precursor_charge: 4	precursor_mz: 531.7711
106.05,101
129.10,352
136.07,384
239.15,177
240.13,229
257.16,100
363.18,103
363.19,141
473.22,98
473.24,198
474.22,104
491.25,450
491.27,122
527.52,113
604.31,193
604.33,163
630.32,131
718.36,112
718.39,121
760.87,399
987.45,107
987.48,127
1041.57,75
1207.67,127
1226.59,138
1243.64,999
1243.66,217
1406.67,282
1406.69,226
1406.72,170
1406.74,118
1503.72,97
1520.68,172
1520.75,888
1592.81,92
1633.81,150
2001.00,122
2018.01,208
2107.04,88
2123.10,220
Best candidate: KQLEDGRTLSDYNIQKES
ID confidence: fairly high, 90%
Next best: none
PTMs: none
Precursor error: +2.7 ppm
Explained intensity: 64%
Backbone bonds with an ion: 8 of 17
Observed mass: 2123.055 Da
Residues whose order the peaks leave open: K1-Q2, L3-L9, S10-D11, K16-E17
Peak assignments:
m/z 106.05: y1 +S
m/z 363.19: y3 +KE
m/z 491.25: y4 +Q
m/z 604.33: y5 +I
m/z 718.36: y6 +N
m/z 257.16: b2 +KQ
m/z 1041.57: b9
m/z 1243.64: b11 +SD
m/z 1406.69: b12 +Y
m/z 1520.75: b13 +N
m/z 760.87: b13 2+
m/z 1633.81: b14 +I
m/z 473.24: y4-H2O
m/z 474.22: y4-NH3
m/z 239.15: b2-H2O
m/z 240.13: b2-NH3
m/z 1226.59: b11-NH3
m/z 1503.72: b13-NH3
m/z 2001.00: b17-H2O
m/z 527.52: precursor-NH3 4+
m/z 136.07: imm. Y

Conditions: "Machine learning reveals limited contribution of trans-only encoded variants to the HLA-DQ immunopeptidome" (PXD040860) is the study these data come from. Sample from Homo sapiens. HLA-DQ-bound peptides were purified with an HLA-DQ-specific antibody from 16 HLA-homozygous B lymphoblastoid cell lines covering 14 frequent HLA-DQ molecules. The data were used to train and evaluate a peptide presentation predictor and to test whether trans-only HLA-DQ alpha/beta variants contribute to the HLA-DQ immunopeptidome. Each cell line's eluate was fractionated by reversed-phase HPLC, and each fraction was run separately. Sample conditions: run type: fraction series; strain: IHW09093; material: HLA-homozygous B lymphoblastoid cells; medium: RPMI with 15% fetal bovine serum and sodium pyruvate; extract: HLA-DQ-bound peptides (SPVL3 antibody affinity eluate); fraction: RP-HPLC fraction 18. Peptides analyzed as is, no protease digest. The peptides were measured on TripleTOF 5600.